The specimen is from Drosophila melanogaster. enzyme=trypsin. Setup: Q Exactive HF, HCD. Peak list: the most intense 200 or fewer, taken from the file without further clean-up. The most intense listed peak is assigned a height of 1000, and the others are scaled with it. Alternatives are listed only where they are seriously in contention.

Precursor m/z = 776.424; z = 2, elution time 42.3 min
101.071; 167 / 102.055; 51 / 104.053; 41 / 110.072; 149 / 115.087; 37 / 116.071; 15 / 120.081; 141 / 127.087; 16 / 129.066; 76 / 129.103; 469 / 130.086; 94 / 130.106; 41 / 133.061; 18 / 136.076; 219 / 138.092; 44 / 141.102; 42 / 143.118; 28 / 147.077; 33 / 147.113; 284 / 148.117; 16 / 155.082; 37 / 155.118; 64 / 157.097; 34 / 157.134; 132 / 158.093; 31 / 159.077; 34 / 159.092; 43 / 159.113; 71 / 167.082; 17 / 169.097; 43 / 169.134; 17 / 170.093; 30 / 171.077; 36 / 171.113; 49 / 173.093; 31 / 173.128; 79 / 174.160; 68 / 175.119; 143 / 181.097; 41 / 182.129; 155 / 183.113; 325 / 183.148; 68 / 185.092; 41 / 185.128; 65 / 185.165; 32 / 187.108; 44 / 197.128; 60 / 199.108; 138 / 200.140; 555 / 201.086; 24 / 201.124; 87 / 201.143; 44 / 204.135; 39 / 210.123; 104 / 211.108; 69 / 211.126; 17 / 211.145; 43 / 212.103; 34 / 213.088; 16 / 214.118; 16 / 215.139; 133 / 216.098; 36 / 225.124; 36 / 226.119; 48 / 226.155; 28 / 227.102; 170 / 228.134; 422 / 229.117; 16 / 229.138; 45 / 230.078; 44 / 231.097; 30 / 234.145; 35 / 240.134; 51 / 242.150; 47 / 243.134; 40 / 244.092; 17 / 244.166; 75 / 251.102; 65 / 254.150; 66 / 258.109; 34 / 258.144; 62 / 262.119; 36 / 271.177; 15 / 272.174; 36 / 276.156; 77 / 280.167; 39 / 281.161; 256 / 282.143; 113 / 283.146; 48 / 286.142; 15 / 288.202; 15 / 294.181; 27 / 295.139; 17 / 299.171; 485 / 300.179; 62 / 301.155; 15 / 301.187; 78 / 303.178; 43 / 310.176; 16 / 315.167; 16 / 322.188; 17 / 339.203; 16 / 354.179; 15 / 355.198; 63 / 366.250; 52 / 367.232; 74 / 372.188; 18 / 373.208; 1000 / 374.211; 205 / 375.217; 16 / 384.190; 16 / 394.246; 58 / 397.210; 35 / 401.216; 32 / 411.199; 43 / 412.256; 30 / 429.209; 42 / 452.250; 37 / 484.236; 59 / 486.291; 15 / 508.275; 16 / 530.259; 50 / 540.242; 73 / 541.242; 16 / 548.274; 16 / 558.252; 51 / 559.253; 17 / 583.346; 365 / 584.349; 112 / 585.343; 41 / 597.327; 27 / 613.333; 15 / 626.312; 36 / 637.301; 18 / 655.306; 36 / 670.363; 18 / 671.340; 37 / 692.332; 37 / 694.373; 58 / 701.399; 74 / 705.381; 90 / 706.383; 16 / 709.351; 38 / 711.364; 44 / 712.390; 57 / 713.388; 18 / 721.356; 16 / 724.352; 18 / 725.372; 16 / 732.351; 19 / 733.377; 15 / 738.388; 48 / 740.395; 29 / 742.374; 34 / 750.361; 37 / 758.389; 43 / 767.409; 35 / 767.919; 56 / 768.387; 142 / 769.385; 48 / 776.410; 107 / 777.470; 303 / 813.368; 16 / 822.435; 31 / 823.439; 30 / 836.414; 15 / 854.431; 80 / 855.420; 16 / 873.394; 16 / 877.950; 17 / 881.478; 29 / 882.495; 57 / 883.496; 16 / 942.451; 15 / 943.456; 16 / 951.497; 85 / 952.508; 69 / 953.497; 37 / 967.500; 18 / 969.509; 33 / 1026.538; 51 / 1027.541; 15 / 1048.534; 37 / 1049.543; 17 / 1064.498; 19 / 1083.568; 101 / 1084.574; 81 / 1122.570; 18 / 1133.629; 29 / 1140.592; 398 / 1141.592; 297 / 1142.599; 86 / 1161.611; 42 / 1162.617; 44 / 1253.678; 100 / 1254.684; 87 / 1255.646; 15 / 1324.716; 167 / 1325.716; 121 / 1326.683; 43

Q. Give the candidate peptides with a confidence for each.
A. {"QVAIGGGSGLEPIPEK": "99%"}

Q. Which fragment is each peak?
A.
ion	m/z
y1 +K	147.11
y2 +E	276.16
y3 +P	373.21
y4 +I	486.29
y5 +P	583.35
y6 +E	712.39
y8 +GL	882.50
y11 +GGS	1083.57
y12 +G	1140.59
y13 +I	1253.68
y14 +A	1324.72
b2 +QV	228.13
b3 +A	299.17
b4 +I	412.26
b11	969.51
y1-H2O	129.10
y1-NH3	130.09
y2-H2O	258.14
y3-H2O	355.20
y6-H2O	694.37
y12-H2O	1122.57
b2-H2O	210.12
b2-NH3	211.11
b3-H2O	281.16
b3-NH3	282.14
b4-H2O	394.25
b5-NH3	452.25
b11-H2O	951.50
b12-H2O	1048.53
b13-NH3	1162.62
a1	101.07
a2	200.14
a3	271.18
int. VA-CO	143.12
int. AI-CO	157.13
int. VA	171.11
int. PI-CO	183.15
int. AI	185.13
int. EP-CO	199.11
int. PI	211.15
int. LE-CO	215.14
int. LE-H2O	225.12
int. EP	227.10
int. AIG	242.15
int. LE	243.13
int. GSGL	315.17
int. GLEP	397.21
E immonium	102.06
y1-H2O M+1	130.11
y1 M+1	148.12
a2 M+1	201.14
b2-H2O M+1	211.13
b2 M+1	229.14
b3-NH3 M+1	283.15
y3 M+1	374.21
y3 M+2	375.22
y5 M+1	584.35
y6 M+1	713.39
y8 M+1	883.50
b11-H2O M+1	952.51
b12-H2O M+1	1049.54
y11 M+1	1084.57
y12 M+1	1141.59
y12 M+2	1142.60
y13 M+1	1254.68
y14 M+1	1325.72

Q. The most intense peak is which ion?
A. m/z 373.208 represents y3, namely the last 3 residues (PEK), charge 1+.

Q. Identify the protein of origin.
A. DNA replication licensing factor MCM4 (dpa, Q26454), residues 120 to 135.

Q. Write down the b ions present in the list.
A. b2, b3, b4 and b11.

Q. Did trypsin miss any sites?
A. Count: 0.